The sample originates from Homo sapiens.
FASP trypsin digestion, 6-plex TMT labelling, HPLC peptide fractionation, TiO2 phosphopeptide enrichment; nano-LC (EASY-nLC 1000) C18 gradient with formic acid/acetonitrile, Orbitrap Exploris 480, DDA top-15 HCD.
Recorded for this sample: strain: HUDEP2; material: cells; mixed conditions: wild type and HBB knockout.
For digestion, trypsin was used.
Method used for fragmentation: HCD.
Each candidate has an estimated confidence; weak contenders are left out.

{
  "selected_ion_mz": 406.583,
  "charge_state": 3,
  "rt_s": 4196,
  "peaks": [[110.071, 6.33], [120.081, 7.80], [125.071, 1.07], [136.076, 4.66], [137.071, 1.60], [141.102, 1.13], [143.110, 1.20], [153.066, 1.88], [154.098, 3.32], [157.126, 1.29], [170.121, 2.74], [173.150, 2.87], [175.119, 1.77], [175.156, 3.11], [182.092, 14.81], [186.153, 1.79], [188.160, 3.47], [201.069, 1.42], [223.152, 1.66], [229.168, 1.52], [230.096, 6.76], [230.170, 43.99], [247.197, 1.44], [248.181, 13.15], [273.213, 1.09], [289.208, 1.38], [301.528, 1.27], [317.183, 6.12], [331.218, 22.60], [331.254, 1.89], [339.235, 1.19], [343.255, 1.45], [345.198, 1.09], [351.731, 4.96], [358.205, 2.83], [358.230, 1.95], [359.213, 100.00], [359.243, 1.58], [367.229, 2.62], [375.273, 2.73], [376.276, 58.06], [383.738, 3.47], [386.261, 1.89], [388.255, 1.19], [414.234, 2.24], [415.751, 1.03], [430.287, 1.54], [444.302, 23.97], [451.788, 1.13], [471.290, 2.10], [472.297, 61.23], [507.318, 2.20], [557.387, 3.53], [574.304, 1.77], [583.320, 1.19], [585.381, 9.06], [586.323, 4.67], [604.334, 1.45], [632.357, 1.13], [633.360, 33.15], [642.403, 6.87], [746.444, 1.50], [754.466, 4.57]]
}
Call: [TMT6plex]-ELIGS[Dehydrated]MK[TMT6plex]
Probability: 90%
Modified residues: a TMT 6/10/11-plex tag on the N-terminus, dehydration on S5 and a TMT 6/10/11-plex tag on K7 | Formula: C49[13C]8H98N10[15N]2O14S | Bonds covered: 6 of 6 | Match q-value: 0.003 | Source protein: U3 small nucleolar RNA-associated protein 18 homolog (UTP18, Q9Y5J1) | Taxon: Homo sapiens | Precursor neutral mass: 1216.727 Da
Fragment assignments:
201.069 internal-S[Dehydrated]M
230.170 whole tag
317.183 y4²⁺
331.218 a1
359.213 b1
376.276 y1
444.302 a2
472.297 b2
507.318 y2
557.387 a3
585.381 b3
633.360 y4
642.403 b4
746.444 y5